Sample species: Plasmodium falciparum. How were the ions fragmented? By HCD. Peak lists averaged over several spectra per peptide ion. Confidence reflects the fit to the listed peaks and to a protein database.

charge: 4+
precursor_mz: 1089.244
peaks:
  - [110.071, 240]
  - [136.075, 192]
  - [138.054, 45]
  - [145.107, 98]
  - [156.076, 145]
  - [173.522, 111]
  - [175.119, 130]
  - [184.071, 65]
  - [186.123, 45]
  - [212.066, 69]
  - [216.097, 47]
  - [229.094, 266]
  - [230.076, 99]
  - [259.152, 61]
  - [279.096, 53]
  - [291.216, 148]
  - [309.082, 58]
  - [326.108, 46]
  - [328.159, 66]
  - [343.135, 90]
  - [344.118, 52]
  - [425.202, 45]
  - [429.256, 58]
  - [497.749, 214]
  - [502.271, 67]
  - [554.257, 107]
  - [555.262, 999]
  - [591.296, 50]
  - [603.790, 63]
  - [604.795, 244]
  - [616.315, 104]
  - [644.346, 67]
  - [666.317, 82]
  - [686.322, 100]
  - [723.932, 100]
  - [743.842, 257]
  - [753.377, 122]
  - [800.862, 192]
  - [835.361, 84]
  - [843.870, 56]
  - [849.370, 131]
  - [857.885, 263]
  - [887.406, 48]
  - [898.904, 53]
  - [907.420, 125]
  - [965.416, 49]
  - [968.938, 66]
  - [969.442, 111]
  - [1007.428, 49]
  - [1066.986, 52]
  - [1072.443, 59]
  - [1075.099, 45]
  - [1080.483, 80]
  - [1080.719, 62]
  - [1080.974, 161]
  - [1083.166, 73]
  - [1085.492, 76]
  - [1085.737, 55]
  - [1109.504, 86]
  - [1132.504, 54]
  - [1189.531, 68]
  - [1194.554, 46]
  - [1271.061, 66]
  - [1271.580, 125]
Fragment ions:
- Imm-H, 110.071
- Imm-Y, 136.075
- tag ion, 145.107
- y1, 175.119
- NN internal, 229.094
- ND internal, 230.076
- YD internal, 279.096
- NNV internal, 328.159
- NNN internal, 343.135
- DNN internal, 344.118
- b6++, 497.749
- y4, 502.271
- b7++, 555.262
- b8++, 604.795
- y5, 616.315
- y11++, 666.317
- b9++, 686.322
- b10++, 743.842
- y6, 753.377
- b11++, 800.862
- b12-NH3++, 849.370
- b12++, 857.885
- y15++, 887.406
- b13-NH3++, 898.904
- b13++, 907.420
- y16++, 968.938
- y16++ iso1, 969.442
- y18-NH3++, 1066.986
- b7, 1109.504
- y19++, 1132.504
- y20++, 1189.531
- y10, 1194.554
- y21++, 1271.061
- y21++ iso1, 1271.580
ID: [iTRAQ4plex]-TK[iTRAQ4plex]C[Carbamidomethyl]SNDDVYDNNVYNNNVYDNNVHNNNVHNNNVR, very high
Modifications: an iTRAQ 4-plex tag on the N-terminus, an iTRAQ 4-plex tag on K2 and carbamidomethylation on C3; Molecular formula: C173[13C]6H269N59[15N]2O65S; Calculated mass: 4352.9482 Da